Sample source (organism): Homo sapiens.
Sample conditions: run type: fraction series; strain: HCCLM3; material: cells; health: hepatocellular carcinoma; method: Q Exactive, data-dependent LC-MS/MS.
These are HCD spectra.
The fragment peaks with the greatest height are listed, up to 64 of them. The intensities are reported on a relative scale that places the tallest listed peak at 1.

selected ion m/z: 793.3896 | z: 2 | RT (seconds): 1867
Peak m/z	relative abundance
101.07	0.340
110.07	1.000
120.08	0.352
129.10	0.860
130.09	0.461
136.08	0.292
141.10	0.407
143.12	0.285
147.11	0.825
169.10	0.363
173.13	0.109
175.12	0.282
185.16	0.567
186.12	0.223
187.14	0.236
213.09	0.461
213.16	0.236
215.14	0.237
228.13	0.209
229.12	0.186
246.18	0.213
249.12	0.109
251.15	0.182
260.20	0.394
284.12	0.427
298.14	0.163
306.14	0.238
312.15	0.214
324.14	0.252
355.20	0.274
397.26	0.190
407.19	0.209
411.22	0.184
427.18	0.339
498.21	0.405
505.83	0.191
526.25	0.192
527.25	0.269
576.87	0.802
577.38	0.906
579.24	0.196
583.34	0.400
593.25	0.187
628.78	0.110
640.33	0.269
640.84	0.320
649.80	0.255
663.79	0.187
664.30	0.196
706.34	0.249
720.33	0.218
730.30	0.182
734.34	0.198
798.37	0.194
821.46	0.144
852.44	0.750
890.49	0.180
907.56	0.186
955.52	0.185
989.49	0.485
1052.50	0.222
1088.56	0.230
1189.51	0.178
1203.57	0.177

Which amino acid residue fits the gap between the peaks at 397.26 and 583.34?
The separation is 186.08, consistent with tryptophan (W) at residue mass 186.08.

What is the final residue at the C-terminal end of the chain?
Lysine (K)

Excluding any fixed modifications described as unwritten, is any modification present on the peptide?
No modification to report.

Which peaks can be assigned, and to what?
y1 (147.11); y2 (260.20); y3 (397.26); y4 (583.34); y7 (852.44); y8 (989.49); y9 (1088.56); y10 (1203.57); b2 (169.10); b3 (284.12); b5 (498.21); b7 (734.34); b11 (1189.51); b12(2+) (663.79); b13(2+) (720.33); y1-H2O (129.10); y1-NH3 (130.09); a2 (141.10); internal-PDV (312.15); internal-PDVD (427.18); imm H (110.07)

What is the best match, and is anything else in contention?
APDVDVHGPDWHLK
Conf.: firm, 99%
Alternative assignments: n/a

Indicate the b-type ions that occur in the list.
b2, b3, b5, b7, b11, b12 and b13.

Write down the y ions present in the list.
y1, y2, y3, y4, y7, y8, y9 and y10.